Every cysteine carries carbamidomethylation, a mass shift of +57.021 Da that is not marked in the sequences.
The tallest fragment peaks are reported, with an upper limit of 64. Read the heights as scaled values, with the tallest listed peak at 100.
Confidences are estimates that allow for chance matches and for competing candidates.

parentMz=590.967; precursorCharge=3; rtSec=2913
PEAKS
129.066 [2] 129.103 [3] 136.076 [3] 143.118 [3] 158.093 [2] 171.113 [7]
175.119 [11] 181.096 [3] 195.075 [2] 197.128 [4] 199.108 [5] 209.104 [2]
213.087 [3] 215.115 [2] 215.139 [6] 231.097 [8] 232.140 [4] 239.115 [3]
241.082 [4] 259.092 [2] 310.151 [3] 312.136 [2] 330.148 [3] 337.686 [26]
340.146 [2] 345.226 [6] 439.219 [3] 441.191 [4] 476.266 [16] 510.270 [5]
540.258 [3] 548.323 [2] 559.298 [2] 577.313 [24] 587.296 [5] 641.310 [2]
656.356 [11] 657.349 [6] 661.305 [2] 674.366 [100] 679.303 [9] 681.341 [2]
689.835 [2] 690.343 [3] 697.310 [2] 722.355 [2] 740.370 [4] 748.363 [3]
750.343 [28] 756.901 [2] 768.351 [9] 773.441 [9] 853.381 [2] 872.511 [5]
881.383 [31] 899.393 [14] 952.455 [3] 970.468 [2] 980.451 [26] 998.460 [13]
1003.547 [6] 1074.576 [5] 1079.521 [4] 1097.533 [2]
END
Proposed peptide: EESITHAMVVPTMLGR
How sure: firm
Competing matches: nothing close
Mods: none; Calculated mass: 1769.8804 Da; Intensity explained: 88%; Protein match: O-succinylbenzoate--CoA ligase (OSB-CoA synthetase) (O-succinylbenzoyl-CoA synthetase) (FRAAL1950, Q0RPD3); Location: 229-244; Species: Frankia alni; Observed mass: 1769.879 Da
Matched peaks:
143.118 int LG-CO
158.093 y1-NH3
171.113 int LG
175.119 y1
181.096 int PT-H2O
197.128 int VP
199.108 int PT
209.104 int HA
215.115 y2-NH3
215.139 int IT
231.097 a2
232.140 y2
239.115 int TH
241.082 b2-H2O
259.092 b2
310.151 int THA
312.136 int PTM-H2O
330.148 int PTM
337.686 y6^2
340.146 int HAM
345.226 y3
441.191 int THAM
476.266 y4
540.258 b10-H2O^2
559.298 y5-H2O
577.313 y5
656.356 y6-H2O
674.366 y6
679.303 b6-H2O
697.310 b6
750.343 b7-H2O
756.901 y14^2
768.351 b7
773.441 y7
872.511 y8
881.383 b8-H2O
899.393 b8
970.468 a9
980.451 b9-H2O
998.460 b9
1003.547 y9
1074.576 y10
1079.521 b10-H2O
1097.533 b10

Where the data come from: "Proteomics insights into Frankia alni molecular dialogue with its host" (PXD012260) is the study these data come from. The biological material was derived from Frankia alni ACN14a. Experimental condition: strain: ACN14a. Digest: trypsin. The peptides were measured on Q Exactive.